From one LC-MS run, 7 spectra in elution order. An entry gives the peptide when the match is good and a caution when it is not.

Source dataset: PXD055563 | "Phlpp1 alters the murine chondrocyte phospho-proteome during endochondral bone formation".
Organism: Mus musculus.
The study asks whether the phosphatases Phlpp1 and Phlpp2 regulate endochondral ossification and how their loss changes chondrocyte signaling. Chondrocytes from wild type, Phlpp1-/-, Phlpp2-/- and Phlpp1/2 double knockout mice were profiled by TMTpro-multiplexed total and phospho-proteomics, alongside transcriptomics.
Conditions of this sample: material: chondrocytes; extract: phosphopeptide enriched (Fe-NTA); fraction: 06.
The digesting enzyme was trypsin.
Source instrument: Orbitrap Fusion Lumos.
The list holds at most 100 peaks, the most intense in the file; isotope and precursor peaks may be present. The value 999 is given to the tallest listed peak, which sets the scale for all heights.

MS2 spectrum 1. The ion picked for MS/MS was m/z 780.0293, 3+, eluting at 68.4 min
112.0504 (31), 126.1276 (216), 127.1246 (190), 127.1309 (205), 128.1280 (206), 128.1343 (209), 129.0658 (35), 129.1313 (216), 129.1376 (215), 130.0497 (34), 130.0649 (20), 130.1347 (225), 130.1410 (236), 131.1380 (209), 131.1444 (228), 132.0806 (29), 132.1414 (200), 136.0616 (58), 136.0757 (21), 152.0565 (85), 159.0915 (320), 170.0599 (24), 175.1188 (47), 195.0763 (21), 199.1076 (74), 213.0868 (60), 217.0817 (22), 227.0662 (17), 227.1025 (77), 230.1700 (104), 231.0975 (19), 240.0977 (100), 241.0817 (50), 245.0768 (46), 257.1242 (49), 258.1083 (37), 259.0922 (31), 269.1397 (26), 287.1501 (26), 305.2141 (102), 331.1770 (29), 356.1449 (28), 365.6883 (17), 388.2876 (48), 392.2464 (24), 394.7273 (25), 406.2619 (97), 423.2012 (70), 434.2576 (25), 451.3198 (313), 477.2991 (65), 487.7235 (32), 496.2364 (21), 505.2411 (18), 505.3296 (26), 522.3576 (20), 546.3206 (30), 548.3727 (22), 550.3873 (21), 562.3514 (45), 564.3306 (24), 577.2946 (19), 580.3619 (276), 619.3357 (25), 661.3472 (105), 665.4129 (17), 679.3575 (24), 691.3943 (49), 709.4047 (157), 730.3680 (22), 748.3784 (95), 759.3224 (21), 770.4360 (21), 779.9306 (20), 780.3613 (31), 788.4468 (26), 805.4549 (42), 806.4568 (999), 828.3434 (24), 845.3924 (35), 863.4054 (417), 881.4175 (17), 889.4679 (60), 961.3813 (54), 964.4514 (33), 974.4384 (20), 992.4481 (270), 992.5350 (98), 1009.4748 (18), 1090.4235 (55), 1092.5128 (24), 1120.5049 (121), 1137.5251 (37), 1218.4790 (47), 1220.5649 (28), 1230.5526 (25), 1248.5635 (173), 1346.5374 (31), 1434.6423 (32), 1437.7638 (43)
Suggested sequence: [+304.2071]-TASDS[+79.9663]DEQQWPEEK[+304.2071] [about even]; or [+304.2071]-TAS[+79.9663]DSDEQQWPEEK[+304.2071] [about even]
Observed mass: 2337.066 Da
Labelled peaks for the first candidate: 451.32 (y1), 580.36 (y2), 709.40 (y3), 806.46 (y4), 992.54 (y5), 406.26 (b1), 477.30 (b2), 564.33 (b3), 679.36 (b4), 961.38 (b6), 1090.42 (b7), 1218.48 (b8), 1346.54 (b9), 562.35 (y2-H2O), 691.39 (y3-H2O), 788.45 (y4-H2O), 394.73 (y4-H2O++), 546.32 (b3-H2O), 661.35 (b4-H2O), 748.38 (b5-H3PO4), 828.34 (b5-H2O), 863.41 (b6-H3PO4), 992.45 (b7-H3PO4), 1120.50 (b8-H3PO4), 1248.56 (b9-H3PO4), 1434.64 (b10-H3PO4), 199.11 (PE-CO internal), 217.08 (DE-CO internal), 227.07 (DE-H2O internal), 227.10 (PE internal), 231.10 (EE-CO internal), 240.10 (EQ-H2O internal), 241.08 (EE-H2O internal), 245.08 (DE internal), 257.12 (QQ internal), 258.11 (EQ internal), 259.09 (EE internal), 356.14 (PEE internal), 159.09 (immonium W), 305.21 (tag ion), 126.13 (reporter), 127.12 (reporter), 127.13 (reporter), 128.13 (reporter), 128.13 (reporter), 129.13 (reporter), 129.14 (reporter), 130.13 (reporter), 130.14 (reporter), 131.14 (reporter), 131.14 (reporter), 132.14 (reporter)

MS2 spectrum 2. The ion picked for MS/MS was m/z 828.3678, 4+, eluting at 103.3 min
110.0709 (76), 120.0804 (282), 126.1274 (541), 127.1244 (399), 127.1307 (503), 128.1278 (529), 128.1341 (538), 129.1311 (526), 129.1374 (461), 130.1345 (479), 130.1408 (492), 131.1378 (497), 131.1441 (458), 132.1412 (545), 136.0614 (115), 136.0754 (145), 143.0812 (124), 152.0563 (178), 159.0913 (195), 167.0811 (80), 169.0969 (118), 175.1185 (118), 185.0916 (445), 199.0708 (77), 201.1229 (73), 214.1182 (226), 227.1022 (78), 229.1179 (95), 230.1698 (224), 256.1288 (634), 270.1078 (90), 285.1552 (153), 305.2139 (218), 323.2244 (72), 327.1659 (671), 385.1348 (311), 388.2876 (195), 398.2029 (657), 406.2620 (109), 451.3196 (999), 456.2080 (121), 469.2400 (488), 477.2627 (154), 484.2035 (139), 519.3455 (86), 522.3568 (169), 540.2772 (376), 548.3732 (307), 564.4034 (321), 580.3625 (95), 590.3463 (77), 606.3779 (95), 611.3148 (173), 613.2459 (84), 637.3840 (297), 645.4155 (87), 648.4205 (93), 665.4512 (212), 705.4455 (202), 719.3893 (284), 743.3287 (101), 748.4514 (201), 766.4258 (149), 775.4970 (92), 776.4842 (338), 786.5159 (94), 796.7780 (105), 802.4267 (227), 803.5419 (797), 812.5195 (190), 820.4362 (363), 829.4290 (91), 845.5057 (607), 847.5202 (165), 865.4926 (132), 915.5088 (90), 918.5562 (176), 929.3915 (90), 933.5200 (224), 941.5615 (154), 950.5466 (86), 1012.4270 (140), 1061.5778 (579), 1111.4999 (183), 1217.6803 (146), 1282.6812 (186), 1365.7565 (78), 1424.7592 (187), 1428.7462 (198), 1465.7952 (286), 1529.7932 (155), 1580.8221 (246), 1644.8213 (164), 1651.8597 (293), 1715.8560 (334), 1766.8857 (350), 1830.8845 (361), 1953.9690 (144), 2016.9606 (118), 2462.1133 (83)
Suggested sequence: [+42.0106]-AAAAAAAAAAGDSDS[+79.9663]WDADTFSM[+15.9949]EDPVRK[+304.2071] [about even]; or [+42.0106]-AAAAAAAAAAGDS[+79.9663]DSWDADTFSM[+15.9949]EDPVRK[+304.2071] [about even]
Observed mass: 3309.442 Da
Labelled peaks for the first candidate: 451.32 (y1), 803.54 (y4), 1428.75 (y9), 1529.79 (y10), 1644.82 (y11), 1715.86 (y12), 1830.88 (y13), 2016.96 (y14), 185.09 (b2), 256.13 (b3), 327.17 (b4), 398.20 (b5), 469.24 (b6), 540.28 (b7), 611.31 (b8), 786.52 (y4-NH3), 1217.68 (y8-CH4SO), 1465.80 (y10-CH4SO), 1580.82 (y11-CH4SO), 1651.86 (y12-CH4SO), 1766.89 (y13-CH4SO), 167.08 (b2-H2O), 214.12 (AAA internal), 285.16 (AAAA internal), 120.08 (immonium F), 159.09 (immonium W), 305.21 (tag ion), 126.13 (reporter), 127.12 (reporter), 127.13 (reporter), 128.13 (reporter), 128.13 (reporter), 129.13 (reporter), 129.14 (reporter), 130.13 (reporter), 130.14 (reporter), 131.14 (reporter), 131.14 (reporter), 132.14 (reporter)
Probably mixed in: [+304.2071]-GDLETLQPGDDVEFTIK[+304.2071]/3 at m/z 829.11, with 477.26 (b2), 564.40 (y2), 590.35 (b3), 665.45 (y3), 719.39 (b4), 812.52 (y4), 820.44 (b5), 933.52 (b6), 941.56 (y5), 1061.58 (b7), 1424.76 (y10)

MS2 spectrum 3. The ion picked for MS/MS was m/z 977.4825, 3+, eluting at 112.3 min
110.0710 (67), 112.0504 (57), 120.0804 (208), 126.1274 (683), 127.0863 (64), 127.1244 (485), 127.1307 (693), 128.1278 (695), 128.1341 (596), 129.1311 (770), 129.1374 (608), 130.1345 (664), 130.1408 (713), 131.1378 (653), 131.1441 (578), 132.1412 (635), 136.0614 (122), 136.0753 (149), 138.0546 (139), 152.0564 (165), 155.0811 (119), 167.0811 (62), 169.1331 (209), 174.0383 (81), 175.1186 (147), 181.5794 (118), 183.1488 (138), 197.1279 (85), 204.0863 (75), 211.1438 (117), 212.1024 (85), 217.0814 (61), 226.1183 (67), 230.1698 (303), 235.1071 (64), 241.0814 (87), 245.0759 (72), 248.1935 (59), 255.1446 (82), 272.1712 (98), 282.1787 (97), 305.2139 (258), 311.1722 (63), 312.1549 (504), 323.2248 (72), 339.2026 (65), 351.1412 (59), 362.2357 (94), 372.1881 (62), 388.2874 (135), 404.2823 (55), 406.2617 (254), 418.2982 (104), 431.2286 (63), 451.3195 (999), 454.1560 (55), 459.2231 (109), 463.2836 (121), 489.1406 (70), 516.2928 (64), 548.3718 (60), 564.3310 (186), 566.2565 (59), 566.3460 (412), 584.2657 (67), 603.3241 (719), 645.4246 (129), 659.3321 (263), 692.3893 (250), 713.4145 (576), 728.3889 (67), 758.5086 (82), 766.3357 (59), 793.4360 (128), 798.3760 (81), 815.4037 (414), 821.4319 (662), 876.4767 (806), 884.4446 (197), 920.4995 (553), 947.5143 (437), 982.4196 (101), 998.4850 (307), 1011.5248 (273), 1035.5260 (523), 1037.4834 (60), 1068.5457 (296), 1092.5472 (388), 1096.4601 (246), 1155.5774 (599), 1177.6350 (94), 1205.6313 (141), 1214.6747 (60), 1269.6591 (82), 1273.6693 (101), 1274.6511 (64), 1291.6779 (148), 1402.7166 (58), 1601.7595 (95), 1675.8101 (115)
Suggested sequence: [+304.2071]-GTTQEVDGLS[+79.9663]QTDGPLAYFDK[+304.2071] [more likely than not]; or [+304.2071]-GTTQEVDGLSQT[+79.9663]DGPLAYFDK[+304.2071] [less likely]
Observed mass: 2929.426 Da
Labelled peaks for the first candidate: 451.32 (y1), 566.35 (y2), 713.41 (y3), 876.48 (y4), 947.51 (y5), 1214.67 (y8), 362.24 (b1), 463.28 (b2), 564.33 (b3), 692.39 (b4), 821.43 (b5), 920.50 (b6), 1035.53 (b7), 1092.55 (b8), 1205.63 (b9), 1274.65 (b10-H3PO4), 1402.72 (b11-H3PO4), 1675.81 (b14-H3PO4), 793.44 (a5), 1177.64 (a9), 127.09 (GP-CO internal), 155.08 (GP internal), 183.15 (PL-CO internal), 211.14 (PL internal), 217.08 (TD internal), 235.11 (AY internal), 282.18 (PLA internal), 339.20 (GPLA internal), 120.08 (immonium F), 136.08 (immonium Y), 305.21 (tag ion), 126.13 (reporter), 127.12 (reporter), 127.13 (reporter), 128.13 (reporter), 128.13 (reporter), 129.13 (reporter), 129.14 (reporter), 130.13 (reporter), 130.14 (reporter), 131.14 (reporter), 131.14 (reporter), 132.14 (reporter)

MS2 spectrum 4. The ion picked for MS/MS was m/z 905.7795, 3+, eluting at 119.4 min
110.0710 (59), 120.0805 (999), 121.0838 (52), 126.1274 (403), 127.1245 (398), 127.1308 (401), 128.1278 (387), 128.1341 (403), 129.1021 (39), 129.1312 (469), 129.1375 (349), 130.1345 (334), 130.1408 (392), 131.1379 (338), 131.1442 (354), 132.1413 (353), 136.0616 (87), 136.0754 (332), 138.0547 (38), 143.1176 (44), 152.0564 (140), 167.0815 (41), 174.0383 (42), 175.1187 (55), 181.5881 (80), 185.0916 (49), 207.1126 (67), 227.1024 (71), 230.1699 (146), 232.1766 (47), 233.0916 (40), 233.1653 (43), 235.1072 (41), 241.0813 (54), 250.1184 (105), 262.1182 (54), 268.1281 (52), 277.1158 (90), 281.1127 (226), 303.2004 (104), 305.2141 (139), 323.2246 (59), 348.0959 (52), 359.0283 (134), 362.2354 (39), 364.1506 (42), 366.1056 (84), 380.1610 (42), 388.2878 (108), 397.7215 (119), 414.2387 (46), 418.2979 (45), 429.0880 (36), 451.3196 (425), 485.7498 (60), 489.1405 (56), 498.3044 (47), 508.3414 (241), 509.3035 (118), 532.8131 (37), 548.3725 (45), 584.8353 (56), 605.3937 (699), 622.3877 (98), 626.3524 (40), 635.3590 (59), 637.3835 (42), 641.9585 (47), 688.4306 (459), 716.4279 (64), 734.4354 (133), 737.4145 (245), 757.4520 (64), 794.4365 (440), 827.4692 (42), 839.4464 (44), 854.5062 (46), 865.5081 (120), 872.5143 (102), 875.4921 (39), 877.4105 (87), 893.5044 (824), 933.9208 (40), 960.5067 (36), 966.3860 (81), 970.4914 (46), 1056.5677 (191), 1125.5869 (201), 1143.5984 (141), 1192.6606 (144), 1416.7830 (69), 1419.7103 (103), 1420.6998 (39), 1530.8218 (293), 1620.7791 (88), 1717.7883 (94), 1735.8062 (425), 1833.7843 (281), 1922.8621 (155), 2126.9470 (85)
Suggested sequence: [+304.2071]-GFLDGVYSFEYYPST[+79.9663]PGK[+304.2071] [highly likely]
Modifications: a TMTpro tag on the N-terminus, phosphorylation on T15 and a TMTpro tag on K18 | Chemical formula: C113[13C]14H182N21[15N]4O38P | Share of listed intensity explained: 70% | Observed mass: 2714.317 Da
Labelled peaks: 451.32 (y1), 508.34 (y2), 605.39 (y3), 303.20 (y3++), 970.49 (y6), 485.75 (y6++), 362.24 (b1), 509.30 (b2), 622.39 (b3), 737.41 (b4), 794.44 (b5), 893.50 (b6), 1056.57 (b7), 1143.60 (b8), 1419.71 (b10), 688.43 (y4-H3PO4), 872.51 (y6-H3PO4), 875.49 (b6-H2O), 1125.59 (b8-H2O), 865.51 (a6), 167.08 (PS-H2O internal), 185.09 (PS internal), 207.11 (SF-CO internal), 235.11 (SF internal), 277.12 (FE internal), 348.10 (PST[+79.9663]-H2O internal), 364.15 (SFE internal), 366.11 (PST[+79.9663] internal), 120.08 (immonium F), 136.08 (immonium Y), 305.21 (tag ion), 126.13 (reporter), 127.12 (reporter), 127.13 (reporter), 128.13 (reporter), 128.13 (reporter), 129.13 (reporter), 129.14 (reporter), 130.13 (reporter), 130.14 (reporter), 131.14 (reporter), 131.14 (reporter), 132.14 (reporter), 121.08 (immonium F M+1)

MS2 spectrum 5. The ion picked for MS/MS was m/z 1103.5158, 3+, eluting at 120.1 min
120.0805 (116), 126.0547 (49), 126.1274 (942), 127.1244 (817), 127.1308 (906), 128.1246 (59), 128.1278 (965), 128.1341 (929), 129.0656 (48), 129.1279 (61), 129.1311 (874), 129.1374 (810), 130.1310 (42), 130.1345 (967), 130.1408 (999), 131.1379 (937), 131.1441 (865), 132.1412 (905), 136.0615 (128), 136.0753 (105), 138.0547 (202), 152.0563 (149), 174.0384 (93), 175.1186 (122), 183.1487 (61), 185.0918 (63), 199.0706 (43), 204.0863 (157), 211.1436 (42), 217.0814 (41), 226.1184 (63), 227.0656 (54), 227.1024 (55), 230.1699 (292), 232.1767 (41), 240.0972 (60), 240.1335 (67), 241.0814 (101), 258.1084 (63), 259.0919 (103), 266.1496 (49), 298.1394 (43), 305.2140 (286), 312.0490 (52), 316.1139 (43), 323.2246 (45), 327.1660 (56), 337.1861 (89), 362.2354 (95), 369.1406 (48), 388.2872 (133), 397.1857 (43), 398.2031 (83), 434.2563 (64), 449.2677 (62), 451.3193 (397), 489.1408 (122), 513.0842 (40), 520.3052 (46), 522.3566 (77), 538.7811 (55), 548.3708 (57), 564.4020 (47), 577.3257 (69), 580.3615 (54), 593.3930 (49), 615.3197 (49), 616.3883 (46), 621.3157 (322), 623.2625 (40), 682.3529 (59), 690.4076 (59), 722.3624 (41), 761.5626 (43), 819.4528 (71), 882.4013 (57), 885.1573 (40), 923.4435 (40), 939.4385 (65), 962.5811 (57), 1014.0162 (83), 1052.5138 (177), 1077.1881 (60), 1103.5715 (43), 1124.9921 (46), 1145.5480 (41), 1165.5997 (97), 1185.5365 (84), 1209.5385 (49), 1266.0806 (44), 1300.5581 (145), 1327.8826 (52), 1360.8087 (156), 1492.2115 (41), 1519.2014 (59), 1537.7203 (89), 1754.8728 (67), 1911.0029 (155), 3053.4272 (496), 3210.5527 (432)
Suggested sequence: [+304.2071]-GSGDTSNFDDYEEEEIRVSIT[+79.9663]EK[+304.2071] [about even]; or [+304.2071]-GSGDTSNFDDYEEEEIRVS[+79.9663]ITEK[+304.2071] [about even]
Observed mass: 3307.526 Da
Labelled peaks for the first candidate: 451.32 (y1), 580.36 (y2), 362.24 (b1), 449.27 (b2), 621.32 (b4), 722.36 (b5), 923.44 (b7), 1185.54 (b9), 1300.56 (b10), 1124.99 (b17++), 962.58 (y6-H3PO4), 616.39 (y8-H3PO4++), 1360.81 (y9-H3PO4), 1911.00 (y13-H3PO4), 1209.54 (b19-NH3++), 1266.08 (b20-NH3++), 120.08 (immonium F), 136.08 (immonium Y), 305.21 (tag ion), 126.13 (reporter), 127.12 (reporter), 127.13 (reporter), 128.12 (reporter), 128.13 (reporter), 128.13 (reporter), 129.13 (reporter), 129.13 (reporter), 129.14 (reporter), 130.13 (reporter), 130.13 (reporter), 130.14 (reporter), 131.14 (reporter), 131.14 (reporter), 132.14 (reporter)

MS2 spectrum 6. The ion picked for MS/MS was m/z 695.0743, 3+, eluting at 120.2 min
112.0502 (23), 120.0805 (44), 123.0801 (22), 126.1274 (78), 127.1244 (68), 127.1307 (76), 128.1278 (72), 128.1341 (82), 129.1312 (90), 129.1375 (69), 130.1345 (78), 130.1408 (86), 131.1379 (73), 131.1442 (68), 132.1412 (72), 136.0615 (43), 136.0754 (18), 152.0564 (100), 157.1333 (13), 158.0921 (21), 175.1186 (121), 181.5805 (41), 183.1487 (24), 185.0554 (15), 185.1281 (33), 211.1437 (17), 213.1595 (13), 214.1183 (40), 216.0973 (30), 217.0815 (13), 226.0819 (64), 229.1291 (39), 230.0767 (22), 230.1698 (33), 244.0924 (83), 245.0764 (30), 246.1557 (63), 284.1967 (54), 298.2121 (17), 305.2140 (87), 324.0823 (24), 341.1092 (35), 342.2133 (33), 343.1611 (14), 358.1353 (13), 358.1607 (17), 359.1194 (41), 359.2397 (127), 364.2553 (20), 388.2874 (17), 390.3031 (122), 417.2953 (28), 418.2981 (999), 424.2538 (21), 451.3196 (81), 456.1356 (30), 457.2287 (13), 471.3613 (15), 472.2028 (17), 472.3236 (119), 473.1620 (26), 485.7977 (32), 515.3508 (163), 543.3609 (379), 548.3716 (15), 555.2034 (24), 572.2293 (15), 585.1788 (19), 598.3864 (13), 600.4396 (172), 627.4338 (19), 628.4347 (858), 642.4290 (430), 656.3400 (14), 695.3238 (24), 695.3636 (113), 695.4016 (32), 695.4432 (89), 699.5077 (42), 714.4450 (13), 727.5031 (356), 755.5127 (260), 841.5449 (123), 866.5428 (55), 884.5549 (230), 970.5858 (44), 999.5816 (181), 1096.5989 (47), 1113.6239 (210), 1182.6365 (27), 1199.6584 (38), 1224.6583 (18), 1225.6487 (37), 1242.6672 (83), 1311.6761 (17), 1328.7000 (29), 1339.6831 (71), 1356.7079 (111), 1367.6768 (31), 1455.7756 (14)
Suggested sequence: [+304.2071]-LPIVNENDELVAIIAR [almost certain]
Modifications: a TMTpro tag on the N-terminus | Chemical formula: C87[13C]7H160N22[15N]2O28 | Share of listed intensity explained: 88% | Observed mass: 2082.201 Da
Labelled peaks: 175.12 (y1), 246.16 (y2), 359.24 (y3), 472.32 (y4), 543.36 (y5), 642.43 (y6), 755.51 (y7), 884.55 (y8), 999.58 (y9), 1113.62 (y10), 1242.67 (y11), 1356.71 (y12), 1455.78 (y13), 418.30 (b1), 515.35 (b2), 628.43 (b3), 727.50 (b4), 841.54 (b5), 970.59 (b6), 1199.66 (b8), 1328.70 (b9), 158.09 (y1-NH3), 229.13 (y2-NH3), 342.21 (y3-NH3), 866.54 (y8-H2O), 1096.60 (y10-NH3), 1224.66 (y11-H2O), 1225.65 (y11-NH3), 1339.68 (y12-NH3), 1182.64 (b8-NH3), 1311.68 (b9-NH3), 390.30 (a1), 600.44 (a3), 699.51 (a4), 157.13 (AI-CO internal), 183.15 (PI-CO internal), 185.13 (AI internal), 211.14 (PI internal), 213.16 (IV internal), 214.12 (VN internal), 216.10 (NE-CO internal), 217.08 (DE-CO internal), 226.08 (NE-H2O internal), 230.08 (ND internal), 244.09 (NE internal), 245.08 (DE internal), 284.20 (LVA internal), 298.21 (AII internal), 341.11 (END-H2O internal), 343.16 (VNE internal), 358.14 (NEN internal), 358.16 (DEL internal), 359.12 (END internal), 424.25 (PIVN internal), 457.23 (DELV internal), 472.20 (NDEL internal), 473.16 (NEND internal), 305.21 (tag ion), 126.13 (reporter), 127.12 (reporter), 127.13 (reporter), 128.13 (reporter), 128.13 (reporter), 129.13 (reporter), 129.14 (reporter), 130.13 (reporter), 130.14 (reporter), 131.14 (reporter), 131.14 (reporter), 132.14 (reporter)

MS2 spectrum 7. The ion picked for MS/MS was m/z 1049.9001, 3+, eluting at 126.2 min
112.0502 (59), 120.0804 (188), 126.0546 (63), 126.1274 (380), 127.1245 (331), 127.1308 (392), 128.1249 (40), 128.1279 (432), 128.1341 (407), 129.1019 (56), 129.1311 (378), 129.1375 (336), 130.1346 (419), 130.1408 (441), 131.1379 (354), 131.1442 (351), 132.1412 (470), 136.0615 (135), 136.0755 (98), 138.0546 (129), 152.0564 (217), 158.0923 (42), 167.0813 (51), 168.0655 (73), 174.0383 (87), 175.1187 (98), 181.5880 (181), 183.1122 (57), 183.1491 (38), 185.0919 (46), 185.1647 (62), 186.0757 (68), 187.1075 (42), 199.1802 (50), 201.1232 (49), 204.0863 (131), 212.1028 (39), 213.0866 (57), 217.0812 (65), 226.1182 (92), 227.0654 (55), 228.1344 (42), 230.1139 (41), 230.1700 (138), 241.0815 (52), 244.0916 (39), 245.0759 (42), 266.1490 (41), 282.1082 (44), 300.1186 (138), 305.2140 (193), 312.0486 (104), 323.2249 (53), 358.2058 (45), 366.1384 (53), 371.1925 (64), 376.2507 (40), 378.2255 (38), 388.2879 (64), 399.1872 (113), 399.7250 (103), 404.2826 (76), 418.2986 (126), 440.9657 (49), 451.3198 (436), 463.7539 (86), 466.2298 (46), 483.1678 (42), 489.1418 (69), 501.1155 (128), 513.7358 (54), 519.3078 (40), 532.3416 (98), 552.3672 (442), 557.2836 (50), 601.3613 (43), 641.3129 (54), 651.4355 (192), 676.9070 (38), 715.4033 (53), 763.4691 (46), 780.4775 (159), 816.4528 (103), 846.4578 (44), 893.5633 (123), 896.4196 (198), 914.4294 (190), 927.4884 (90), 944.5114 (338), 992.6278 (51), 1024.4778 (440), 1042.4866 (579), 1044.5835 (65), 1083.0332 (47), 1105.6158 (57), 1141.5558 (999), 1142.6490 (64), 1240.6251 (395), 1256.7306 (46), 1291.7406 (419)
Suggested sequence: [+304.2071]-LNS[+79.9663]NTQVVLLSATMPSDVLEVTK[+304.2071] [almost certain]
Modifications: a TMTpro tag on the N-terminus, phosphorylation on S3 and a TMTpro tag on K23 | Chemical formula: C122[13C]14H234N29[15N]4O46PS | Share of listed intensity explained: 73% | Observed mass: 3146.678 Da
Labelled peaks: 451.32 (y1), 552.37 (y2), 651.44 (y3), 780.48 (y4), 893.56 (y5), 992.63 (y6), 1291.74 (y9), 418.30 (b1), 532.34 (b2), 914.43 (b5), 1042.49 (b6), 1141.56 (b7), 1240.63 (b8), 601.36 (b3-H3PO4), 715.40 (b4-H3PO4), 816.45 (b5-H3PO4), 896.42 (b5-H2O), 944.51 (b6-H3PO4), 1024.48 (b6-H2O), 1142.65 (b8-H3PO4), 167.08 (PS-H2O internal), 183.11 (LS-H2O internal), 185.09 (PS internal), 201.12 (LS internal), 212.10 (TQ-H2O internal), 228.13 (QV internal), 230.11 (TQ internal), 282.11 (PSD-H2O internal), 300.12 (PSD internal), 399.19 (PSDV internal), 641.31 (PSDVLE internal), 305.21 (tag ion), 126.13 (reporter), 127.12 (reporter), 127.13 (reporter), 128.12 (reporter), 128.13 (reporter), 128.13 (reporter), 129.13 (reporter), 129.14 (reporter), 130.13 (reporter), 130.14 (reporter), 131.14 (reporter), 131.14 (reporter), 132.14 (reporter)